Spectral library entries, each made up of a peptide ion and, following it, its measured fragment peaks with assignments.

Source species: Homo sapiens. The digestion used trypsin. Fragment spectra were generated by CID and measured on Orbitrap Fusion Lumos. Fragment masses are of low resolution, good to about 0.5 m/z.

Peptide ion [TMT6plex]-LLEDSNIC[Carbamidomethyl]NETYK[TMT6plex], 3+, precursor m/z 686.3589
376.30 999 y1
433.41 90
442.35 103 y5^2 or b6-H2O^2
475.40 85
492.28 100
505.33 86
507.87 320 b7^2
513.40 209 y6-H2O^2
522.34 191 y6^2 or y2-NH3
539.42 939 y2
540.45 88 y2+i
571.44 273
587.78 152 b8^2
640.43 620 y3
642.41 156
650.55 124
654.70 108
663.41 539
668.49 260
669.46 246
674.76 783
677.45 216
700.62 155 b4 or b10-H2O^2
709.50 913 b10^2
746.04 100
750.82 220
751.47 432
759.99 700 b11^2
769.51 148 y4
801.57 270 y11^2
823.79 109
832.59 911 b12-H2O^2
841.52 321 b12^2
865.61 88 y5-H2O
883.53 149 y5
901.55 328 b6
996.58 116 b7-H2O
1014.63 528 b7
1043.61 134 y6
1174.68 206 b8
Assignment confidence: near certain, 99%

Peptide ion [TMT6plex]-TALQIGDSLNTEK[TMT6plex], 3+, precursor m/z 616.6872
351.81 288
376.30 397 y1
378.86 112 b5^2
407.25 59 b6^2
408.41 119
451.97 87 y6-H2O^2
464.76 99 b7^2
499.39 230 b8-H2O^2
505.39 410 y2
508.45 483 b8^2
515.45 59 b3
537.95 81 y8-H2O^2
546.73 61 y8^2
550.77 64
555.89 911 b9-H2O^2
564.85 198 b9^2
588.41 106 y3-H2O
594.44 52 y9-H2O^2
595.95 219
598.91 78
600.46 52
602.23 73
604.99 999
606.37 202 y3
610.71 74 precursor-H2O^3
640.58 94
643.46 237 b4
663.44 159 b11-H2O^2
672.51 705 b11^2
702.49 471 y4-H2O
703.45 223
720.46 428 y4
728.05 368 b12-H2O^2
736.89 134 b12^2
756.56 148 b5
845.74 57
928.58 97 b7
997.58 170 b8-H2O
1015.63 129 b8
1128.69 168 b9
Assignment confidence: near certain, 99%

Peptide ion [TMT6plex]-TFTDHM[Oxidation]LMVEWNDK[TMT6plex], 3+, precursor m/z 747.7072
376.30 243 y1
410.20 150
433.35 199
489.67 288
491.36 130 y2
546.36 437 b7^2
560.38 195
597.77 112
605.42 247 y3
611.90 581 b8^2
661.46 554 b9^2
668.57 141
680.43 157
687.42 108
694.43 136 b4
701.54 461
702.51 265
705.66 116
712.06 227
715.98 223
720.70 278
725.88 683 b10^2
726.57 999
730.69 132
732.78 124
735.94 238
736.82 117
739.02 215
770.77 150
791.49 358 y4
818.92 147 b11^2
841.43 118
876.06 202 b12^2
904.73 231
920.55 412 y5
924.58 115 b13-H2O^2
933.55 311 b13^2
1019.67 234 y6
1085.60 273
1150.62 115 y7
Assignment confidence: near certain, 99%